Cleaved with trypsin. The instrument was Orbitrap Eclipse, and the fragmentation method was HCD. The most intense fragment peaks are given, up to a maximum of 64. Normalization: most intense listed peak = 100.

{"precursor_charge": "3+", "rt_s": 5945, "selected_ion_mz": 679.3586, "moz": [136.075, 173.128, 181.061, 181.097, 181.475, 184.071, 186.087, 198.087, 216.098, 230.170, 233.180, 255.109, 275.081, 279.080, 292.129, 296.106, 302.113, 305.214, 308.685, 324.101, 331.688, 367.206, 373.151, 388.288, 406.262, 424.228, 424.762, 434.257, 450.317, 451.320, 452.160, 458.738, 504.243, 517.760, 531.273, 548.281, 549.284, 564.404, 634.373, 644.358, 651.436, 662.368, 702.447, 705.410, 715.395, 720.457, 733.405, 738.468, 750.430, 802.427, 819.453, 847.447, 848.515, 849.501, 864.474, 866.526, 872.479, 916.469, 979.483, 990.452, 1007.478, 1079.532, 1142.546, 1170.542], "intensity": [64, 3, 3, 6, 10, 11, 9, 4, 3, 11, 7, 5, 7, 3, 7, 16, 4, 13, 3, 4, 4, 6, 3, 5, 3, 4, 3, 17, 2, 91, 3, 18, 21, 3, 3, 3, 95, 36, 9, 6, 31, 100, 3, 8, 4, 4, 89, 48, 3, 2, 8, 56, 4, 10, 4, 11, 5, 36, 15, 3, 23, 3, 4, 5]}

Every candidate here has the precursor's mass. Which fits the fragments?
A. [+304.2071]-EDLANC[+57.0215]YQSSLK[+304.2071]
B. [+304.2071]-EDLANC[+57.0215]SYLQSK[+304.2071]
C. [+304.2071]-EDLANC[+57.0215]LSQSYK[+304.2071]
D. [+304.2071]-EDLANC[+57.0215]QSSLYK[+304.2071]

Answer: A
Matched fragment ions of the b and y series: 12 for A, 7 for B, 7 for C and 7 for D.

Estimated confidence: 0.99
Peak assignments: 662.368 b3, 549.284 b2, 451.320 y1, 733.405 b4, 136.075 Imm-Y, 847.447 b5, 738.468 y4, 564.404 y2, 651.436 y3, 1007.478 b6, 434.257 b1, 296.106 internal C[+57.0215]Y-CO, 979.483 a6, 305.214 tag ion, 866.526 y5, 849.501 y5-NH3, 186.087 internal AN, 634.373 a3, 705.410 a4, 819.453 a5, 275.081 internal NC[+57.0215], 292.129 internal YQ, 644.358 b3-H2O, 1170.542 b7, 198.087 internal QS-H2O, 848.515 y5-H2O, 1142.546 a7, 324.101 internal C[+57.0215]Y, 720.457 y4-H2O, 715.395 b4-H2O, 452.160 internal C[+57.0215]YQ, 531.273 b2-H2O, 424.762 y5-H2O 2+, 216.098 internal QS, 990.452 b6-NH3, 406.262 a1